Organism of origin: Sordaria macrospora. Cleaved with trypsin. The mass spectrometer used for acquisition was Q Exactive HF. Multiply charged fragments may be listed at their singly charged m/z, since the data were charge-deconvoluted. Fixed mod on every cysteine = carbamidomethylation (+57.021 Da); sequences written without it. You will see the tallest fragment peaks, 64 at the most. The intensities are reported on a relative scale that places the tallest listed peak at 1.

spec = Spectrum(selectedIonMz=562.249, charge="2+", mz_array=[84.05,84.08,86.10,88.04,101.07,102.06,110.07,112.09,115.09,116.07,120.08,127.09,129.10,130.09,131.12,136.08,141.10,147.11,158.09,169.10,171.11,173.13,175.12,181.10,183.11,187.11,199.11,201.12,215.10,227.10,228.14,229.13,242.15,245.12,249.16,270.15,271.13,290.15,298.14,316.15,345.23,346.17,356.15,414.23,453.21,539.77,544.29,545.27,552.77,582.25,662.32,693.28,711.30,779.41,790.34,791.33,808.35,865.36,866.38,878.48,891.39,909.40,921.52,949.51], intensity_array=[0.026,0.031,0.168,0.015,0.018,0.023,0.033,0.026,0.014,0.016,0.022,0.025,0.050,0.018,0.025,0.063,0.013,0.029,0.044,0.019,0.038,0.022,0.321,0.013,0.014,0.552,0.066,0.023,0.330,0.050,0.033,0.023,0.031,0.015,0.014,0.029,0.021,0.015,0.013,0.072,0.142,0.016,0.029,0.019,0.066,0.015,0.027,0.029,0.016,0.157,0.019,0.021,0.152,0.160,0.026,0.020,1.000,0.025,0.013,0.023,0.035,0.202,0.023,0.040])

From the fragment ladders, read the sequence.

For the precursor at m/z 562.249 in charge state 2+, the neutral mass is 1122.483 Da.

y ions read from the C-terminal end; the starting point is water plus a proton (19.018):
y1 175.12: +156.10 = R
y2 290.15: +115.03 = D
y3 453.21: +163.06 = Y
y4 582.25: +129.04 = E
y5 711.30: +129.05 = E
y6 808.35: +97.05 = P
y7 909.40: +101.05 = T
End of the y ladder to MH+: 214.09 = a gap, perhaps D + V

The b series goes from the N-terminus, and its starting value is a proton (1.007):
b2 215.10: +214.09 = a gap, perhaps D + V
b3 316.15: +101.05 = T

Result: [214.09 Da]TPEEYDR, incomplete where a mass is shown.

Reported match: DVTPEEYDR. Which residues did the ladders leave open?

Gap 214.09 -> DV (214.095)
Whole peptide: calculated 1122.483 Da, measured 1122.483.

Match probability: 0.99
Peak identities: {"imm E-H2O": 84.05, "a1": 88.04, "imm E": 102.06, "imm R-NH3": 112.09, "imm Y": 136.08, "y1-NH3": 158.09, "int(TP-CO)": 171.11, "int(VT-CO)": 173.13, "y1": 175.12, "int(TP-H2O)": 181.10, "int(VT-H2O)": 183.11, "a2": 187.11, "int(TP)": 199.11, "int(VT)": 201.12, "b2": 215.10, "int(PE)": 227.10, "y2": 290.15, "b3-H2O": 298.14, "b3": 316.15, "int(PEE)": 356.15, "y3": 453.21, "y4": 582.25, "y5-H2O": 693.28, "y5": 711.30, "y6-H2O": 790.34, "y6-NH3": 791.33, "y6": 808.35, "y7-H2O": 891.39, "y7": 909.40}